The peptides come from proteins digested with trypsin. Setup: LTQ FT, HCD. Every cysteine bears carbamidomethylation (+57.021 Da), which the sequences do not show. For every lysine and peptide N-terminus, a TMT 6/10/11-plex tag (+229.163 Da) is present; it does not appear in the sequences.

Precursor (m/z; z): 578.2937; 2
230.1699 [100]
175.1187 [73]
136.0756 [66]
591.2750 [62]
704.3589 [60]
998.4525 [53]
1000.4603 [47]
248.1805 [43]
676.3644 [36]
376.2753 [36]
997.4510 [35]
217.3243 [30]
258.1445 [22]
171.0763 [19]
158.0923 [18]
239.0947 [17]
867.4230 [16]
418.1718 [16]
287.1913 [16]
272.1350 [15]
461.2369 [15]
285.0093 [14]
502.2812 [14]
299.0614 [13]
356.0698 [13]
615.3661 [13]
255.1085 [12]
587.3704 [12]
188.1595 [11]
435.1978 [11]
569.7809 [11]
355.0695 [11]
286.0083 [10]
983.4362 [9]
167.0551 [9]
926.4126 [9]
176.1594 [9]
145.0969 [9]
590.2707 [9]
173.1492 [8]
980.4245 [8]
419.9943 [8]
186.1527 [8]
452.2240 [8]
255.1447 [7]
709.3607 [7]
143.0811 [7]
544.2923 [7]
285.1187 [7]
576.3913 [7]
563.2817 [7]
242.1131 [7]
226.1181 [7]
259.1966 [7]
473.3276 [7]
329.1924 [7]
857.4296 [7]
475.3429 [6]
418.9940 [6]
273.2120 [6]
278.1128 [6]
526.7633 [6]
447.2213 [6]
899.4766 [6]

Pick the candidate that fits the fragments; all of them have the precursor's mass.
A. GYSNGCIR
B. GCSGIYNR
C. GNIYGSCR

B, sequence GCSGIYNR. The b and y ion matches total 3 for A, 9 for B and 3 for C.

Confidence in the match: 99%
Peak identities: Y immonium (136.08), y1-NH3 (158.09), y1 (175.12), intact tag (230.17), int(SGI) (258.14), a1 (259.20), y2-NH3 (272.14), b1 (287.19), int(CSGI) (418.17), y7^2+ (435.20), b2 (447.22), y3 (452.22), a4 (563.28), precursor-NH3^2+ (569.78), b4 (591.28), a5 (676.36), b5 (704.36), y6 (709.36), b6 (867.42)